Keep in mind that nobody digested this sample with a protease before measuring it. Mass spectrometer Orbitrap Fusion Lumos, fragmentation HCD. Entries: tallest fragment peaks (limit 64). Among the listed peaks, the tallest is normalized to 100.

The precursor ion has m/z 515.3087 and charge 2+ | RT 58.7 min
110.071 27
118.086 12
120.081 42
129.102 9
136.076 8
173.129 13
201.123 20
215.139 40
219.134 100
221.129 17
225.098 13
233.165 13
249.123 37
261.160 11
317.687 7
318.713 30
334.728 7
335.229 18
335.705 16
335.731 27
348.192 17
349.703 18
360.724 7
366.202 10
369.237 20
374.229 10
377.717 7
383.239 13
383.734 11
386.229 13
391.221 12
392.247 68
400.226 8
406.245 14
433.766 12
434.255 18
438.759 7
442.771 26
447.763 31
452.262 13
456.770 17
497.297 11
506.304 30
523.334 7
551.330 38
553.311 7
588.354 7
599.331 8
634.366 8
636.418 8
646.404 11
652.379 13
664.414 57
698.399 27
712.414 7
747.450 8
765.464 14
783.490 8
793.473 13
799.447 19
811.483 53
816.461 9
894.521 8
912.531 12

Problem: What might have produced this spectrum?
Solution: HSKVVIFTV - near certain, 99%

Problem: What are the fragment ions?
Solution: y2 219.13, b6 664.41, b7 811.48, imm(F) 120.08, b5 551.33, int. FT 249.12, b8-H2O++ 447.76, prec-H2O++ 506.30, imm(H) 110.07, y2-H2O 201.12, b4-H2O 434.26, y3-H2O 348.19, int. FT-CO 221.13, b8++ 456.77, b7++ 406.25, b2 225.10, int. IF-CO 233.17, b7-H2O 793.47, b4 452.26, b8 912.53, y1 118.09, b6-H2O 646.40, int. IF 261.16, y3 366.20, b8-H2O 894.52, a6 636.42, a7 783.49, a5 523.33

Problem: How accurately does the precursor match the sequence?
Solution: Theoretical m/z 515.3082; mass error +1.0 ppm.